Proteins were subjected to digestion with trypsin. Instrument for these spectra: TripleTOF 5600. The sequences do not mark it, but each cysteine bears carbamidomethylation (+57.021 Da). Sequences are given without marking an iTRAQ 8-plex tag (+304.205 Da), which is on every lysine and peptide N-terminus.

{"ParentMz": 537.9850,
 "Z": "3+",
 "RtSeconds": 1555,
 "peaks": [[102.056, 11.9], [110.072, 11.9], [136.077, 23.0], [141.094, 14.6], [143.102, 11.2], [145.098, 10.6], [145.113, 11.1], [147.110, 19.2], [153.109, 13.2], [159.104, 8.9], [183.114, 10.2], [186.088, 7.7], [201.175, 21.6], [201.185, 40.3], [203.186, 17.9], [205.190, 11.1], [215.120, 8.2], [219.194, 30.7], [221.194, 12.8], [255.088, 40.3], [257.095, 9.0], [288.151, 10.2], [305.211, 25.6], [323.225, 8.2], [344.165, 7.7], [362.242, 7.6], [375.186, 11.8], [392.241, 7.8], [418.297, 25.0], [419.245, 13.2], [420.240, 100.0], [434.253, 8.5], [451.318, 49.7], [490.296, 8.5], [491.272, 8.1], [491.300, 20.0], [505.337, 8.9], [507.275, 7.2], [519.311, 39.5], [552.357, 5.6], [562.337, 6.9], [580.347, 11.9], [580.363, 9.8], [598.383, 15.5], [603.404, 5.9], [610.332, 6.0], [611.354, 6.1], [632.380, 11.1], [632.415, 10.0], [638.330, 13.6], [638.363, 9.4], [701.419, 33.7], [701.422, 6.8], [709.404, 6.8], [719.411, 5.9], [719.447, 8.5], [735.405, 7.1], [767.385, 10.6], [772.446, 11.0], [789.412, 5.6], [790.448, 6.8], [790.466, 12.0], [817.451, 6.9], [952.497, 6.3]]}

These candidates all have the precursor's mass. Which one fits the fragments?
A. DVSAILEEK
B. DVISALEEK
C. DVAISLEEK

DVISALEEK (B).

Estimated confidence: 0.99
Ions assigned: y1 = 451.318, y2 = 580.363, y3 = 709.404, b1 = 420.240, b2 = 519.311, b3 = 632.380, b4 = 719.411, b5 = 790.466, b4-H2O = 701.419, b5-H2O = 772.446, a1 = 392.241, immonium E = 102.056, tag ion = 305.211